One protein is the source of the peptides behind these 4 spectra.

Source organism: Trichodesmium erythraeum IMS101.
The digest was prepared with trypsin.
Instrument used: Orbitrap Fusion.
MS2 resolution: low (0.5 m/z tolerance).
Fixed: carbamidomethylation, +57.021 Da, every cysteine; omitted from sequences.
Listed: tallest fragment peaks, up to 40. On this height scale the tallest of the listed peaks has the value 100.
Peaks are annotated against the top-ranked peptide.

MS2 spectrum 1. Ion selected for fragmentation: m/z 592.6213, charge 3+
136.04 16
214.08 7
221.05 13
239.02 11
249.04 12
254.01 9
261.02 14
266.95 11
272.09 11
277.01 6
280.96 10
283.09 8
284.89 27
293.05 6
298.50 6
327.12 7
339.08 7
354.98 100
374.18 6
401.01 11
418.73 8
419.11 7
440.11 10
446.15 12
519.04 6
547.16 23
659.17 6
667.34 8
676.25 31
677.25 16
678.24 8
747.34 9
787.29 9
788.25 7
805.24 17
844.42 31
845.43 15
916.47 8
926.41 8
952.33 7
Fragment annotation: y(2)+ = 261.02, y(4)+ = 446.15, y(5)+ = 547.16, y(6)+ = 676.25, y(7)+ = 805.24, y(8)+ = 952.33, b(3)+ = 272.09, y(6)-NH3+ = 659.17, y(7)-H2O+ = 787.29, b(3)-H2O+ = 254.01, a(6)+ = 667.34, immonium Y = 136.04
Ranked matches:
- ISALFYEFEETGQNK (99%)

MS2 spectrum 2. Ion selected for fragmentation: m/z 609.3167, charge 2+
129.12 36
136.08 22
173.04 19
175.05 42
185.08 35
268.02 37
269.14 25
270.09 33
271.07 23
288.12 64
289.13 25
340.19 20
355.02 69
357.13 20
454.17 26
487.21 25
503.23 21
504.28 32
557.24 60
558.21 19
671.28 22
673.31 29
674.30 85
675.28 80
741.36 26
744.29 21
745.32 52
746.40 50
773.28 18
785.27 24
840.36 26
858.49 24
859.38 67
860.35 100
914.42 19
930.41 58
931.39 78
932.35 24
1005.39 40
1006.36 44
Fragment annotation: y(1)+ = 175.05, y(2)+ = 288.12, y(5)+ = 557.24, y(6)+ = 671.28, y(7)+ = 785.27, y(9)+ = 1005.39, y(9)++ = 503.23, b(3)+ = 270.09, b(9)+ = 930.41, b(7)-NH3+ = 741.36, a(2)+ = 185.08, immonium Y = 136.08, y(5)+ 13C = 558.21
Ranked matches:
- VLGYNNPGDLR (99%)

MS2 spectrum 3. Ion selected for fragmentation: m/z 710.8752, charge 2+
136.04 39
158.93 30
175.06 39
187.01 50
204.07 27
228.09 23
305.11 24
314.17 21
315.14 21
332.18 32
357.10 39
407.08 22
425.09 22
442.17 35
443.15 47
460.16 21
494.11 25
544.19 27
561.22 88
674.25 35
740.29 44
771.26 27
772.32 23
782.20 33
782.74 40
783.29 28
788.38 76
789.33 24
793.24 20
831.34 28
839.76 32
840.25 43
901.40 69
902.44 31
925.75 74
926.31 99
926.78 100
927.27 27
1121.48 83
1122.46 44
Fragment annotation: y(2)+ = 204.07, y(3)+ = 332.18, y(4)+ = 460.16, y(5)+ = 561.22, y(6)+ = 674.25, y(7)+ = 788.38, y(8)+ = 901.40, y(10)+ = 1121.48, b(2)+ = 187.01, b(4)+ = 357.10, y(3)-H2O+ = 314.17, y(3)-NH3+ = 315.14, y(4)-H2O+ = 442.17, y(5)-NH3+ = 544.19, y(7)-NH3+ = 771.26, a(2)+ = 158.93, immonium Y = 136.04, y(7)+ 13C = 789.33, y(8)+ 13C = 902.44, y(10)+ 13C = 1122.46
Ranked matches:
- DAIGYLNLTQQGK (99%)

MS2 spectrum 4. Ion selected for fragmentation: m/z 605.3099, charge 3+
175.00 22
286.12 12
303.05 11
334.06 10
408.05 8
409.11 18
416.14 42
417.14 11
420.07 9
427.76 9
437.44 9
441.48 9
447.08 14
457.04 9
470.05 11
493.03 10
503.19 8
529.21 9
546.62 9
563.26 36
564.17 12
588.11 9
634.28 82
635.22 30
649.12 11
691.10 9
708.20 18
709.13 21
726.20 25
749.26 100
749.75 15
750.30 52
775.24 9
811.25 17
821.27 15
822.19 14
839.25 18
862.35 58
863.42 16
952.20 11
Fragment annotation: y(1)+ = 175.00, y(2)+ = 303.05, y(3)+ = 416.14, y(4)+ = 563.26, y(5)+ = 634.28, y(6)+ = 749.26, y(7)+ = 862.35, b(3)+ = 409.11, b(6)+ = 726.20, b(7)+ = 839.25, b(7)++ = 420.07, b(8)+ = 952.20, b(6)-H2O+ = 708.20, b(6)-NH3+ = 709.13, b(7)-H2O+ = 821.27, y(3)+ 13C = 417.14, y(4)+ 13C = 564.17, y(5)+ 13C = 635.22, y(7)+ 13C = 863.42
Ranked matches:
- M[Oxidation]FNSTELLIDAFIQR (99%)

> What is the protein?
Metal-dependent phosphohydrolase (Tery_0244, Q119U4).

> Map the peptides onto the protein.
MFNSTELLIDAFIQR (1-15), ISALFYEFEETGQNK (206-220), VLGYNNPGDLR (221-231), DAIGYLNLTQQGK (248-260).

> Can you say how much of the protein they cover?
Sequence coverage: 54/286 residues, 19%.